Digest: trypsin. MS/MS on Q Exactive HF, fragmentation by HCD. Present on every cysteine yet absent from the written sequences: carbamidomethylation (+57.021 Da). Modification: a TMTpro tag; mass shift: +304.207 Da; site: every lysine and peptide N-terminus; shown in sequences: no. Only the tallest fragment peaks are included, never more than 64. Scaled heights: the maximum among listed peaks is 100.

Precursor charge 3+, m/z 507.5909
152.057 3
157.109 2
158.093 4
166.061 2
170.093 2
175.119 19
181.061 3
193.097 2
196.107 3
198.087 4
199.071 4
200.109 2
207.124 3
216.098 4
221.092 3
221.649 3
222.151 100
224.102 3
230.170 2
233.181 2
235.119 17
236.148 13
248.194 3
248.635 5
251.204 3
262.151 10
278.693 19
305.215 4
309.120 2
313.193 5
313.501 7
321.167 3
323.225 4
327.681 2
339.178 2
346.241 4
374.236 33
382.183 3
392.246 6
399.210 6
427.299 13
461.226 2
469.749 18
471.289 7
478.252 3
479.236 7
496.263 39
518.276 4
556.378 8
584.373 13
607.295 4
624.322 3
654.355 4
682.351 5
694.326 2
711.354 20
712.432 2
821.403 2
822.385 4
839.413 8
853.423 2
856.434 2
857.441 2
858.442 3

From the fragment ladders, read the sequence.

Since the precursor at m/z 507.5909 has charge 3+, its neutral mass is 1519.751 Da.

y ladder from the C-terminus, baseline water + proton = 19.018:
y1 175.119: +156.101 = R
y2 262.151: +87.032 = S
y3 399.210: +137.059 = H
y4 496.263: +97.053 = P
y5 624.322: +128.059 = Q
y6 711.354: +87.032 = S
y7 839.413: +128.059 = Q
Mass difference, last y ion to MH+: 681.35 = a gap, not read here

Reading, N- to C-terminus: [681.35]QSQPHSR (unresolved stretches are given as masses).

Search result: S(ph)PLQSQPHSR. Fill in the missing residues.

Gap 681.35 -> (tmtpro)-S(ph)PL (681.342)
Whole peptide: calculated 1519.747 Da, measured 1519.751.

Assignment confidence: 0.99
Assignments: 175.119 = y1, 262.151 = y2, 399.210 = y3, 200.109 = y3++, 496.263 = y4, 248.635 = y4++, 624.322 = y5, 711.354 = y6, 839.413 = y7, 682.351 = b3, 157.109 = y1-H2O, 158.093 = y1-NH3, 382.183 = y3-NH3, 478.252 = y4-H2O, 479.236 = y4-NH3, 607.295 = y5-NH3, 694.326 = y6-NH3, 821.403 = y7-H2O, 822.385 = y7-NH3, 471.289 = b2-H3PO4, 584.373 = b3-H3PO4, 712.432 = b4-H3PO4, 654.355 = a3, 305.215 = whole tag